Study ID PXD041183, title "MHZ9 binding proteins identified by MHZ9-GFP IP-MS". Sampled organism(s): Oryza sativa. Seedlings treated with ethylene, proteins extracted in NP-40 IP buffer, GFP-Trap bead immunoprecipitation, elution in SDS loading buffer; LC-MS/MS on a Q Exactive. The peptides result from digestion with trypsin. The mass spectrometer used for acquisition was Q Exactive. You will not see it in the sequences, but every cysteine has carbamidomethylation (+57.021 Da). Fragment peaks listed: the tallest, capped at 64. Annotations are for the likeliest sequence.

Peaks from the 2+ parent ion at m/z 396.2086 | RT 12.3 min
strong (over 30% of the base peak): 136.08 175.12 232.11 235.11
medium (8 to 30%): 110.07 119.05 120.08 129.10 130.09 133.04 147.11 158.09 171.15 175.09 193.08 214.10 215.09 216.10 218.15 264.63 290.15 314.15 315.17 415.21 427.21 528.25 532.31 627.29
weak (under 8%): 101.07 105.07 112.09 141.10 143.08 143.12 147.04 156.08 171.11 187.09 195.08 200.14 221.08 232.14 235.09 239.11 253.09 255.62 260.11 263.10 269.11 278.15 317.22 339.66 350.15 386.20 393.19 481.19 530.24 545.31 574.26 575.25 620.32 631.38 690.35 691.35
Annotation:
ion	m/z
y1 +K	147.11
y2 +A	218.15
y3 +V	317.22
y5 +TN	532.31
y6 +V	631.38
b2 +CV	260.11
b5 +TNV	574.26
y1-18	129.10
y1-17	130.09
y2-18	200.14
b6-18	627.29
a1	133.04
a2	232.11
VTN internal	315.17
TNVA internal	386.20
Candidate: CVTNVAK
Confidence: secure
Elemental formula: C32H58N10O11S
Bond coverage: 5 of 6
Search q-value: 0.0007
Residues the ladder does not order: T3-N4